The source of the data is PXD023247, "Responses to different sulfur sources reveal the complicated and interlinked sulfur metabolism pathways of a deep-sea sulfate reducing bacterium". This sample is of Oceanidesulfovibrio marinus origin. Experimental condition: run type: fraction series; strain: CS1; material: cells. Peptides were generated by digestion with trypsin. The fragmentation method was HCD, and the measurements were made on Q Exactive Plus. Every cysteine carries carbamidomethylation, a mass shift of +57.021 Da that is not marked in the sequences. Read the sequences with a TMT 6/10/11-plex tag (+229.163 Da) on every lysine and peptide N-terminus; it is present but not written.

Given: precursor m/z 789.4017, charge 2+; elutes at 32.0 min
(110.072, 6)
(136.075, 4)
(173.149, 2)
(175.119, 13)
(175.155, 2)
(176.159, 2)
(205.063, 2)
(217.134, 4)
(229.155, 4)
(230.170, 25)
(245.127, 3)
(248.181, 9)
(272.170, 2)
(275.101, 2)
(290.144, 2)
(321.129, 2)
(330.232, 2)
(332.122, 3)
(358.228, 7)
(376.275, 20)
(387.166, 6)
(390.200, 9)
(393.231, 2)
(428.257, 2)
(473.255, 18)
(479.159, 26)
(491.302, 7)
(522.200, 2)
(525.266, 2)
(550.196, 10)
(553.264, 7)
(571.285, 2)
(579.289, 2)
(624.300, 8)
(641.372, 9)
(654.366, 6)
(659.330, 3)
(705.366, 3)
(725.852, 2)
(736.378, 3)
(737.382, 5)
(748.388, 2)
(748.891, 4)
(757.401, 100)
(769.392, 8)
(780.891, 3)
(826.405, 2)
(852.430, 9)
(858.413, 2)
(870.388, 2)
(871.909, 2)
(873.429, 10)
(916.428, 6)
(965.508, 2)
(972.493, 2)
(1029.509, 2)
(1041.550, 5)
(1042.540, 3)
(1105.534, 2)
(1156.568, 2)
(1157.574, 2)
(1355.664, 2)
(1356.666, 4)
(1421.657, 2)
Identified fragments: 175.12 (y1); 230.17 (tag ion); 330.23 (a1); 358.23 (b1); 428.26 (y4-CH4SO); 473.26 (b2); 641.37 (y6-CH4SO); 659.33 (b3); 705.37 (y6); 757.40 (precursor-CH4SO 2+); 780.89 (precursor-NH3 2+); 873.43 (b5); 972.49 (b6); 1041.55 (y9-CH4SO); 1105.53 (y9); 1156.57 (y10-CH4SO); 1157.57 (b8)
Sequences that fit:
1) QDWVDVNAM[Oxidation]VR, confident
Mass error: +1.1 ppm
Matched intensity: 48%
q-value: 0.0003
Residues whose order the peaks leave open: V4-D5, N7-A8, M9-V10